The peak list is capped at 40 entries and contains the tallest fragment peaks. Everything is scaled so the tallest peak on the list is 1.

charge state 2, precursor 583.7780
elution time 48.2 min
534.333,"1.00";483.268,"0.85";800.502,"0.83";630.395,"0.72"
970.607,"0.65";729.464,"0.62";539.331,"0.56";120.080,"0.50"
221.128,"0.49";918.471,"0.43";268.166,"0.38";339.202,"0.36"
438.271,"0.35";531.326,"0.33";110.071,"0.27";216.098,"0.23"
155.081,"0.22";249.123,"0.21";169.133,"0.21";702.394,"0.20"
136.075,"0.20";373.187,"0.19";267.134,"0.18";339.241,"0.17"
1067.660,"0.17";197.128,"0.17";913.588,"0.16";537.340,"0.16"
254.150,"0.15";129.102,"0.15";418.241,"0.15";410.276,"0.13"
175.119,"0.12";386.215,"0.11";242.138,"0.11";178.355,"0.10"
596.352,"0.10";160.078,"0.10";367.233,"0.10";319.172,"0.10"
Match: NSPASAPFQFT 60%
Neutral mass: 1165.541 Da
Ion assignments: 120.080 imm(F); 249.123 y_2-H2O; 267.134 y_2

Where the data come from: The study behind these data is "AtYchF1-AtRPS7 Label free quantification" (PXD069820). organism=Arabidopsis thaliana. The proteins were cleaved with trypsin. Recorded with HCD fragmentation (instrument: Orbitrap Fusion Lumos).